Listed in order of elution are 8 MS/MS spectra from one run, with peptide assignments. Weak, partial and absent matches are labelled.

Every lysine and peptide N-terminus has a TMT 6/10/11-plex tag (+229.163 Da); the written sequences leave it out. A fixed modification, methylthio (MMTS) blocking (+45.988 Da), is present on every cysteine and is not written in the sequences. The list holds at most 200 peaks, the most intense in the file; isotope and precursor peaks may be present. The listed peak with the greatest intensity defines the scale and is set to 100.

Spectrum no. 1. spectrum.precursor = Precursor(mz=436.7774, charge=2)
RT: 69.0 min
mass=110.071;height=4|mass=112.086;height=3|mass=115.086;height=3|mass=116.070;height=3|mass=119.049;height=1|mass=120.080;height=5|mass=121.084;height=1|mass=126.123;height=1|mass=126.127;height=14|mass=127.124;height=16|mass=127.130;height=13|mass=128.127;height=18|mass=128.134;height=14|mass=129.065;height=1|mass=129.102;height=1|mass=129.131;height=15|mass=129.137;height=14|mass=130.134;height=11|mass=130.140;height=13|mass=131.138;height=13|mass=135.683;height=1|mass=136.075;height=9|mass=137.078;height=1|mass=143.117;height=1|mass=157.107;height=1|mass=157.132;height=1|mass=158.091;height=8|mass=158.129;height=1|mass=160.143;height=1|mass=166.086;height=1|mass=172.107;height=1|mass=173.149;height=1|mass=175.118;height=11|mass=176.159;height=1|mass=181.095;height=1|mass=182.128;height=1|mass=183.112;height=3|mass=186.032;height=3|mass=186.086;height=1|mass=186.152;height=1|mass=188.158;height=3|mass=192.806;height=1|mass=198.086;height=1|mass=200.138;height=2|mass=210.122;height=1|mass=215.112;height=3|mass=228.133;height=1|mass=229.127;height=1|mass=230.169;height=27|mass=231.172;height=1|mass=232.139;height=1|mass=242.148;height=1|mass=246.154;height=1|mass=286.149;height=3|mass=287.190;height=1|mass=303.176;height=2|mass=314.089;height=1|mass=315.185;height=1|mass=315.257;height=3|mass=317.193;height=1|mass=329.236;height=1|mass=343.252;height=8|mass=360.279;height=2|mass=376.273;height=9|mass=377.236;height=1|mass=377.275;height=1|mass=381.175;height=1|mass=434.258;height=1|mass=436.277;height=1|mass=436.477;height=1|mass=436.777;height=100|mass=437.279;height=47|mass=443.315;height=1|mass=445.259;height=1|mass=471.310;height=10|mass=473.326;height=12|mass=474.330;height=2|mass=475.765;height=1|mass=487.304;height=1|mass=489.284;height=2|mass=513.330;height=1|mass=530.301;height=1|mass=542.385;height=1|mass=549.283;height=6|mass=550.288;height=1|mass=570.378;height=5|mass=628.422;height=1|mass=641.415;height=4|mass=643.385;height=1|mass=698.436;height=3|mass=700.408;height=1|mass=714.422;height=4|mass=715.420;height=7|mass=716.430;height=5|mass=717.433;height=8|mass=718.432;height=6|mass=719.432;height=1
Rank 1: no peptide assigned

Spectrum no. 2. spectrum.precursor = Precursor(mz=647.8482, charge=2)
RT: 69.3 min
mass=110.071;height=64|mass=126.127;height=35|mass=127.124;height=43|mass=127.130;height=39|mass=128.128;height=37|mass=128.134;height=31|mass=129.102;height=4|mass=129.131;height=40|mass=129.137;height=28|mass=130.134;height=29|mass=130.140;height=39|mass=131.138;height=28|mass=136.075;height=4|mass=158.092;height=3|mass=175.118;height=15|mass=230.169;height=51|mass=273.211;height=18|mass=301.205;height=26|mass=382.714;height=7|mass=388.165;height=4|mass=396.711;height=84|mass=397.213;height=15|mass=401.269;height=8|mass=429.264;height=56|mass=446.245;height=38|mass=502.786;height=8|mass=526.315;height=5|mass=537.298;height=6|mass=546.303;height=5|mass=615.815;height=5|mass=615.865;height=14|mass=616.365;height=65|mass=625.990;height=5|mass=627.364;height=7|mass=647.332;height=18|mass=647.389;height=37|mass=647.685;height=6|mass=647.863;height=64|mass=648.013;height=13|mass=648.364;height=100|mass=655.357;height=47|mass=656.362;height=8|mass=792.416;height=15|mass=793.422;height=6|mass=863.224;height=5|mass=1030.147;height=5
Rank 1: none found

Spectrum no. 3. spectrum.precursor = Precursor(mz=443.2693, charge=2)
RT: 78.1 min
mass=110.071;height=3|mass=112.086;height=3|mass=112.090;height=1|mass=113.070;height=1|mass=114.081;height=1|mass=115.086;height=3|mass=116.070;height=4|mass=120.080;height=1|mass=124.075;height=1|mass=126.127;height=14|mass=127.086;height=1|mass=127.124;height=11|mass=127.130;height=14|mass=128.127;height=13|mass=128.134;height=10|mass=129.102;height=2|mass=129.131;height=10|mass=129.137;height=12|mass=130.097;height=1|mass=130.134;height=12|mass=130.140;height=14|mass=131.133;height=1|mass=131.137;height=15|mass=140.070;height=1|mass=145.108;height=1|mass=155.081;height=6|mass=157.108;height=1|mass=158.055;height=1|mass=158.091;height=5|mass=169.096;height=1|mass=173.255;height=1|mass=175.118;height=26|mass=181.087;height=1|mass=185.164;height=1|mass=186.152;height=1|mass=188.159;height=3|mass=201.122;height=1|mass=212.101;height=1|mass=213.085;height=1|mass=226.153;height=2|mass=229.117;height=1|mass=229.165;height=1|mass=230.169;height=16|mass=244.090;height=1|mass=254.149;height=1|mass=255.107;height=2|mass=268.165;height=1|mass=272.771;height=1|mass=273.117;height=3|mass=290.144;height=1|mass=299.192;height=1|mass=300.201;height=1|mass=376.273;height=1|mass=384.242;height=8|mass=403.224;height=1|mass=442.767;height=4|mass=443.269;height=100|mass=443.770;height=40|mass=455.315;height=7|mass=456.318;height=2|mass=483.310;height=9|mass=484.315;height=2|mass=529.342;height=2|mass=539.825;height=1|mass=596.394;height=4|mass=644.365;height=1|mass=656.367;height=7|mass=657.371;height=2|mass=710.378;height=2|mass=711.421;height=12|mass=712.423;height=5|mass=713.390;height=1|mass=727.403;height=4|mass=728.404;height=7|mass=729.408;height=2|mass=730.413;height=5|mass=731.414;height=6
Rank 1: none found

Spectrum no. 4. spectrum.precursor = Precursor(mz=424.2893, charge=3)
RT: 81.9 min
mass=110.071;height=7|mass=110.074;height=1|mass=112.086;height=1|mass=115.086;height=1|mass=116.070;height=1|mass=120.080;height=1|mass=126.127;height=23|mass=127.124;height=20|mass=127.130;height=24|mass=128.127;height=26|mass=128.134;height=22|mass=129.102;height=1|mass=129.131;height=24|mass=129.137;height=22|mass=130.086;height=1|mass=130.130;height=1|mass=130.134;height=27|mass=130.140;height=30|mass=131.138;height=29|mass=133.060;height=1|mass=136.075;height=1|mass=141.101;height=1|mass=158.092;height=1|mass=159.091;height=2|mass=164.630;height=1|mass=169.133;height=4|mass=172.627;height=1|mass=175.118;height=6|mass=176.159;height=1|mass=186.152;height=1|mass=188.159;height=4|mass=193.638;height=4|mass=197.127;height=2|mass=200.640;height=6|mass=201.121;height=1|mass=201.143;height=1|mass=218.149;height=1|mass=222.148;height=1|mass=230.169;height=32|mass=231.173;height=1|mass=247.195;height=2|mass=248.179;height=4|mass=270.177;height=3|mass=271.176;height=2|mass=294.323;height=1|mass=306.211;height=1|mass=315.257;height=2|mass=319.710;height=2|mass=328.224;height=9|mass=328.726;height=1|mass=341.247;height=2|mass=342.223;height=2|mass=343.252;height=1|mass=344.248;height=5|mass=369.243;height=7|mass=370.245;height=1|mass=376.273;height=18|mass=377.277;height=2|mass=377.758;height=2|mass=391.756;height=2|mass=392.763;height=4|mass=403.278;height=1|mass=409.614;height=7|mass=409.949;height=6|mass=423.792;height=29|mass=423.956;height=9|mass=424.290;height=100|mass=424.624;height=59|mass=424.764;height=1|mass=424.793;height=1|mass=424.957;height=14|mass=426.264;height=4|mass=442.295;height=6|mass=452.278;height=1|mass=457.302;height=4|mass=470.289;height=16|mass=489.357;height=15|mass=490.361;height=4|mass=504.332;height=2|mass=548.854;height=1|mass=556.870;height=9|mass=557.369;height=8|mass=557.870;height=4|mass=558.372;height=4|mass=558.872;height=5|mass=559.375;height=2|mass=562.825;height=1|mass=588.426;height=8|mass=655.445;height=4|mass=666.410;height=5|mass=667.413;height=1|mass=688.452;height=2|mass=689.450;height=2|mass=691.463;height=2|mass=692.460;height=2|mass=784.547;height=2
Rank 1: RTPVVLK (very likely, 95%)
Peaks accounted for:
424.290: precursor 3+
424.624: precursor 3+ isotope
230.169: cleaved tag
130.140: tag reporter
131.138: tag reporter
130.134: tag reporter
128.127: tag reporter
127.130: tag reporter
129.131: tag reporter
126.127: tag reporter
128.134: tag reporter
129.137: tag reporter
127.124: tag reporter
376.273: y1
470.289: b2-NH3
489.357: y2
424.957: precursor 3+ 2nd isotope
588.426: y3
344.248: y4 2+
666.410: b4-NH3
490.361: y2 isotope
193.638: b1 2+
377.277: y1 isotope
342.223: b4 2+
391.756: b5 2+
784.547: y5
130.130: tag reporter
667.413: b4-NH3 isotope
112.086: Imm-R-NH3
231.173: cleaved tag isotope

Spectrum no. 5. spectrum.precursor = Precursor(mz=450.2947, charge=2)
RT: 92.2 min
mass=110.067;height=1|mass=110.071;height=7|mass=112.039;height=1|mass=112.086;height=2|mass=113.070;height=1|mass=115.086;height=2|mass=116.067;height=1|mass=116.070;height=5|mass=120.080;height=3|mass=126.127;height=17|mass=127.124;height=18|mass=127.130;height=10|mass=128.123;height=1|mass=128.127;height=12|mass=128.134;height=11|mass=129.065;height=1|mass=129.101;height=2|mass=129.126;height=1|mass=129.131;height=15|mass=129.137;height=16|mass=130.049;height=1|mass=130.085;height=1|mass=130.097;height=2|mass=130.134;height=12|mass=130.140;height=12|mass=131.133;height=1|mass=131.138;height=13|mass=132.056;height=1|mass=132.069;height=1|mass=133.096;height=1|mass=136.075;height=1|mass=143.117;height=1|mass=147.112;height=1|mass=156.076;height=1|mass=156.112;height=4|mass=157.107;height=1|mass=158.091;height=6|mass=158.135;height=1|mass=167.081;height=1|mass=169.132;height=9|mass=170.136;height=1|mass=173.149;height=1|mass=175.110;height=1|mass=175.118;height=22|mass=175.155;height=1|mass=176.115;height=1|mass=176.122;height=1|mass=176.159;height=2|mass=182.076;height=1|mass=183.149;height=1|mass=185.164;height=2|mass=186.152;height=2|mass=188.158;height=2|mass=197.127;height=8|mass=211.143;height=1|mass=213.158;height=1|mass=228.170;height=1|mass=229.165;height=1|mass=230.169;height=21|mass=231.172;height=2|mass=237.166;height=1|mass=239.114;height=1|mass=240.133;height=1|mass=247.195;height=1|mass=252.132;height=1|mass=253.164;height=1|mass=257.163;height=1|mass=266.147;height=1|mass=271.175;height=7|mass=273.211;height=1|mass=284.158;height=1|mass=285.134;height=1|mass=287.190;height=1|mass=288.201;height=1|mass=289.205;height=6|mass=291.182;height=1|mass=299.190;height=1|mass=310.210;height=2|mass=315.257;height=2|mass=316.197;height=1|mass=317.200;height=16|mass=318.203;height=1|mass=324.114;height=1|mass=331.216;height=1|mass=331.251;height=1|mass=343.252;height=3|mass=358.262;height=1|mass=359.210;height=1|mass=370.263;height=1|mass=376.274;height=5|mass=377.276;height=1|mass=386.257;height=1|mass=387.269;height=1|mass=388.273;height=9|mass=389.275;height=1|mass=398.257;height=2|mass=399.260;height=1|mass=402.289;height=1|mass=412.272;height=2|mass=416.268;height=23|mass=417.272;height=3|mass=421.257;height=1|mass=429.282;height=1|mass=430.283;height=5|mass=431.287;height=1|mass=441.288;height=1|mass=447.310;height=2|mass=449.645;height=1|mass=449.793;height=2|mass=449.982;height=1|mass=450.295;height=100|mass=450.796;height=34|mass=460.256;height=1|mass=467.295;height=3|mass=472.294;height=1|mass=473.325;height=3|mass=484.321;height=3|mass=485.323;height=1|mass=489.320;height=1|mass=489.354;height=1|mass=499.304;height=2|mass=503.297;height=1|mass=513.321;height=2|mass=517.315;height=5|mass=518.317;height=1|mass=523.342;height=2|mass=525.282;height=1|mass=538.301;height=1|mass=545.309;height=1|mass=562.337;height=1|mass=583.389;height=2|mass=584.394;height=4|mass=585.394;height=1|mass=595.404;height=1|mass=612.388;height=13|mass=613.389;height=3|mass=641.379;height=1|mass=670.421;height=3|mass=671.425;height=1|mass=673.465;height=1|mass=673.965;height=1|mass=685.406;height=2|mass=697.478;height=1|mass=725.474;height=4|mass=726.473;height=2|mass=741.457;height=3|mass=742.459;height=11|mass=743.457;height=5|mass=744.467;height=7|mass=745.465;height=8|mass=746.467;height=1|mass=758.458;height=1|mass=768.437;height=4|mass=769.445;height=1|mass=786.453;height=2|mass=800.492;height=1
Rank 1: no peptide assigned

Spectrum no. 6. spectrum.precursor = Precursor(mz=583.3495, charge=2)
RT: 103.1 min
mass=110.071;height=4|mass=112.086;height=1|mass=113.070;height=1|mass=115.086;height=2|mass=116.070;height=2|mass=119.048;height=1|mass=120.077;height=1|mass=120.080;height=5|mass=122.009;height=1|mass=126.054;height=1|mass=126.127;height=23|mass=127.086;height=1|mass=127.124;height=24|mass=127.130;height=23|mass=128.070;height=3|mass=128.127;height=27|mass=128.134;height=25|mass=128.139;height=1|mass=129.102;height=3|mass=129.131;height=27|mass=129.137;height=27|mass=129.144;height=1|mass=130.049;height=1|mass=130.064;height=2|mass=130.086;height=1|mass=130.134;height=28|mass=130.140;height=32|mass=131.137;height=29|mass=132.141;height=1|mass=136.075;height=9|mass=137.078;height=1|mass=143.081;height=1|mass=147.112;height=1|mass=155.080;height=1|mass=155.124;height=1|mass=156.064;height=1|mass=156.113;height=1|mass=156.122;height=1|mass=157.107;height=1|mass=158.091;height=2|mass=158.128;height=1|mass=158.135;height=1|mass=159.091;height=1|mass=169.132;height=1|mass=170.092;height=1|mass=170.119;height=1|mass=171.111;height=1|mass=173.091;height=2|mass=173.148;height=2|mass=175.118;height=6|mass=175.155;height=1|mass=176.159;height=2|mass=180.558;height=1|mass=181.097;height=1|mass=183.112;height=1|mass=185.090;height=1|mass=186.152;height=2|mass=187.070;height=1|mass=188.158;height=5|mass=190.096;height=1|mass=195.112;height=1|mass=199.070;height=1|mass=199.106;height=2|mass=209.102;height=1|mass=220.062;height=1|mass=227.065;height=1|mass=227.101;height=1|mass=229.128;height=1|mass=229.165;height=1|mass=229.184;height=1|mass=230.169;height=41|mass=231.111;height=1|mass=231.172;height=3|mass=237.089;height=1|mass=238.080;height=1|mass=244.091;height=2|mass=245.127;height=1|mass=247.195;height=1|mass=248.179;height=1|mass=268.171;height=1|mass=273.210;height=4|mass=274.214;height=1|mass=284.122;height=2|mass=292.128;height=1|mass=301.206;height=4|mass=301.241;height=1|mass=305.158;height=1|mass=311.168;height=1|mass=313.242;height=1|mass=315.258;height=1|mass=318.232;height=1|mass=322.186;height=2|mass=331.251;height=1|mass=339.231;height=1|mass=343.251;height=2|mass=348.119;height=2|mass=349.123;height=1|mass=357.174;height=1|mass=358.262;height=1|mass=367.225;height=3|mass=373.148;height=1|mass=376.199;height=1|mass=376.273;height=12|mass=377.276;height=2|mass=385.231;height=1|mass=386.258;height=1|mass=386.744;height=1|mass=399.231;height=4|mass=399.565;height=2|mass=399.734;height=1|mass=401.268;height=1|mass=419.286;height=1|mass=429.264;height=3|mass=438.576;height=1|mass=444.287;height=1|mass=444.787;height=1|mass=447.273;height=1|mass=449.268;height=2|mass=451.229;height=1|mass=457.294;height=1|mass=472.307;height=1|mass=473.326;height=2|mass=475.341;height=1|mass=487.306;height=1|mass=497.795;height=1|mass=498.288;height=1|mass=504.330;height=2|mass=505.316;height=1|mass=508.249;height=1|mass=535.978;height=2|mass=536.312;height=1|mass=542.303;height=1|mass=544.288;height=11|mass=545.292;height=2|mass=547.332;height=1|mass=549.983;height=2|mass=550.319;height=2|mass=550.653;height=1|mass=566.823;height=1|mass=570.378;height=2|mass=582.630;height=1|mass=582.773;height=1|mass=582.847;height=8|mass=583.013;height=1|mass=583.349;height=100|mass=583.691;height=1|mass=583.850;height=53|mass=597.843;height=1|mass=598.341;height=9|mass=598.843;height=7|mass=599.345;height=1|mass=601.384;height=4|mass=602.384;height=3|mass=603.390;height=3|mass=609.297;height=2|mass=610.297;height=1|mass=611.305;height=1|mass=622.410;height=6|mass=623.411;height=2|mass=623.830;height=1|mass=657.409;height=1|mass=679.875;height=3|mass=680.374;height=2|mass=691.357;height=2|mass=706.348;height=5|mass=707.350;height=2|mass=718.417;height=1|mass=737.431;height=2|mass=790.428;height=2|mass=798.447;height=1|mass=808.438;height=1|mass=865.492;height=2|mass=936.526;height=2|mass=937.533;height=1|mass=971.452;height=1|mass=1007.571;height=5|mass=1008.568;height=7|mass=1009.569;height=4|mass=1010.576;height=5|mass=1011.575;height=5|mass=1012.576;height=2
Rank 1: unassigned

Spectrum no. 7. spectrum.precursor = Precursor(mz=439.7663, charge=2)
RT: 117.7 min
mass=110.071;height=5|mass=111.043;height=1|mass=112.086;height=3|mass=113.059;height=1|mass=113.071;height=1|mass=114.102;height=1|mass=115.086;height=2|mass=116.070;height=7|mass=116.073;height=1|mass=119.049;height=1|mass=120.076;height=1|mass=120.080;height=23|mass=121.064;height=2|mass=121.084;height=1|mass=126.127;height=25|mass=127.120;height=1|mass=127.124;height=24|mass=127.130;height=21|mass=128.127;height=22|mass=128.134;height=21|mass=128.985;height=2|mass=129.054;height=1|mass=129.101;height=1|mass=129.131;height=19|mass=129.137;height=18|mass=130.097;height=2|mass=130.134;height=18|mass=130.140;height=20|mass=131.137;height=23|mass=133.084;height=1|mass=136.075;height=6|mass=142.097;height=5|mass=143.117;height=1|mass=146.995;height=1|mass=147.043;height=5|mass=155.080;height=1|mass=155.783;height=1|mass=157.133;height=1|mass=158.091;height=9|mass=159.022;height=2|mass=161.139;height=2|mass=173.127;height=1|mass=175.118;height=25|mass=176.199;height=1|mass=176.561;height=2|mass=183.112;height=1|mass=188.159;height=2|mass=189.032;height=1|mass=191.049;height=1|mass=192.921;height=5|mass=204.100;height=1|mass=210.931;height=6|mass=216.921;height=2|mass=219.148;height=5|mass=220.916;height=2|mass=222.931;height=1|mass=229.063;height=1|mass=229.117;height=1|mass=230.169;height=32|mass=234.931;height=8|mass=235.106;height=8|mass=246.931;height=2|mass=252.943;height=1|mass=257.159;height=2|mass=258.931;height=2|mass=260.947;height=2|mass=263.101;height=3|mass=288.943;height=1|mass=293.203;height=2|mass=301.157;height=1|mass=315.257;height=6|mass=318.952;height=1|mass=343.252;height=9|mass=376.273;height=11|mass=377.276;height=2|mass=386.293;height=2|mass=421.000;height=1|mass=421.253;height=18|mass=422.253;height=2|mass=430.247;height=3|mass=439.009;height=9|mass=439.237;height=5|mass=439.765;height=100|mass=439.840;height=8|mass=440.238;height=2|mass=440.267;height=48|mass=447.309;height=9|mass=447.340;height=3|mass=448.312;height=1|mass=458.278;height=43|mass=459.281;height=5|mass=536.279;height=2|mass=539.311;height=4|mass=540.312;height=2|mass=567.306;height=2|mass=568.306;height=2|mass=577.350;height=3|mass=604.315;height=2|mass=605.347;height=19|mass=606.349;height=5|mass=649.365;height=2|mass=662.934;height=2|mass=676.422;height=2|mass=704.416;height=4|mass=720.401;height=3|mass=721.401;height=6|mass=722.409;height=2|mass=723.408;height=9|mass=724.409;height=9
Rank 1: not identified

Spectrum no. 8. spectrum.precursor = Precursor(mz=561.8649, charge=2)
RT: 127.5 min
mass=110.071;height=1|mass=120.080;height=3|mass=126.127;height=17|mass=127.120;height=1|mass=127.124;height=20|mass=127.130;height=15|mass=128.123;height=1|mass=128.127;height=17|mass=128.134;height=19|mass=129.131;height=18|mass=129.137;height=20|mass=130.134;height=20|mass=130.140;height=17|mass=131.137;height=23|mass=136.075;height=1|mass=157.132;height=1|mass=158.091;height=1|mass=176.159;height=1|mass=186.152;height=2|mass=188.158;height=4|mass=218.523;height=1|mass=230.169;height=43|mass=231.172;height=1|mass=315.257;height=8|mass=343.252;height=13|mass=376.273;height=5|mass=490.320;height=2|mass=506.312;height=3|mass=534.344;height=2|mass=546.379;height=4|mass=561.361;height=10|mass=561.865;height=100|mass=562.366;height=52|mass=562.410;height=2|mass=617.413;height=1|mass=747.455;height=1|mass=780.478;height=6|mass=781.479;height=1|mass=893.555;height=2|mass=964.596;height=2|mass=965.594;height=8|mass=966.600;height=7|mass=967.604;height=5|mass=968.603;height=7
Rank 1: not identified

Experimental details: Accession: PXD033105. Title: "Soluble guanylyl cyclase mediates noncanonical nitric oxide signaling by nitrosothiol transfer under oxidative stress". The study's record names Mus musculus and Rattus norvegicus. The study asks how soluble guanylyl cyclase (GC1) alpha subunit transfers nitrosothiols to other proteins (transnitrosation) under oxidative stress, including to oxidized thioredoxin 1 and RhoA. Cysteine S-nitrosation targets were identified by TMT-labelled quantitative proteomics with biotin-switch enrichment of modified peptides. Cleaved with trypsin. MS instrument: Q Exactive HF.